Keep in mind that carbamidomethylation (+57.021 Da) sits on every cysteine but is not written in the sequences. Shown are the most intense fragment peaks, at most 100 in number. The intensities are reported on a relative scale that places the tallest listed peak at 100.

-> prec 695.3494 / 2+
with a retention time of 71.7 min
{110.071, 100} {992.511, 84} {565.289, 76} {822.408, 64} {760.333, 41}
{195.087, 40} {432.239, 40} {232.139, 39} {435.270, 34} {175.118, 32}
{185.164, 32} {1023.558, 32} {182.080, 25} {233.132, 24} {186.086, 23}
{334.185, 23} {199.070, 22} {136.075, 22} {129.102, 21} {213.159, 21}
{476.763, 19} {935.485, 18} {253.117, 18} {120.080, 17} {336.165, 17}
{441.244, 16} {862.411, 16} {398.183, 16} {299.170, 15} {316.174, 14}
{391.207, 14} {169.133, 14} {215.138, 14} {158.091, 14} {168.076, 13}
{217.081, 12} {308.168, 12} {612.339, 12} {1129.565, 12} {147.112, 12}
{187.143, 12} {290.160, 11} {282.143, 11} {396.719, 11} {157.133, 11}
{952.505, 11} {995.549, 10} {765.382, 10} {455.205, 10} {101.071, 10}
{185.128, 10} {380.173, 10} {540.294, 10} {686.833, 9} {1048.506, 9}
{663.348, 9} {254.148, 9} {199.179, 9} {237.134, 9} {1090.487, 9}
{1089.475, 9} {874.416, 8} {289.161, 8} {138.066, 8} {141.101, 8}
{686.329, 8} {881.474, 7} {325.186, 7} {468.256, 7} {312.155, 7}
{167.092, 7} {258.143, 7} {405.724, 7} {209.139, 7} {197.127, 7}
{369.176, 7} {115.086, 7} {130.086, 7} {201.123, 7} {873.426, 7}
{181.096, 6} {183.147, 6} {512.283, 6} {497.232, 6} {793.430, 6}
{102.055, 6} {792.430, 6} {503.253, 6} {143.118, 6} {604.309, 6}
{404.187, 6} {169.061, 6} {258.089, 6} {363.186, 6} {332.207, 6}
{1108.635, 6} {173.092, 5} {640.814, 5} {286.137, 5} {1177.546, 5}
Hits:
* M[+15.9949]LHGIGGSADFLR, probability 0.99
Chemical formula: C60H96N18O18S; Calculated monoisotopic mass: 1388.6871 Da; Precursor error: -2.0 ppm; Explained intensity: 39%; Bond coverage: 7 of 12; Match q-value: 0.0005; Protein: Acetyl-CoA hydrolase (DASC09_051350, A0AAV5QSB4)
Identified fragments: [(110.07, "immonium H"), (992.51, "y10"), (565.29, "y11++"), (822.41, "y8"), (435.27, "y3"), (175.12, "y1"), (233.13, "a2"), (334.19, "b3-CH4SO"), (935.49, "y9"), (120.08, "immonium F"), (398.18, "b3"), (391.21, "b4-CH4SO"), (158.09, "y1-NH3"), (308.17, "int LHG"), (1129.57, "y11"), (765.38, "y7"), (455.21, "b4"), (380.17, "b3-H2O"), (686.83, "p-NH3++"), (663.35, "p-CH4SO++"), (197.13, "b2-CH4SO"), (604.31, "y5-NH3")]

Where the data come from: The protease used was trypsin. The peptide ions were fragmented by HCD; the mass spectrometer was Q Exactive.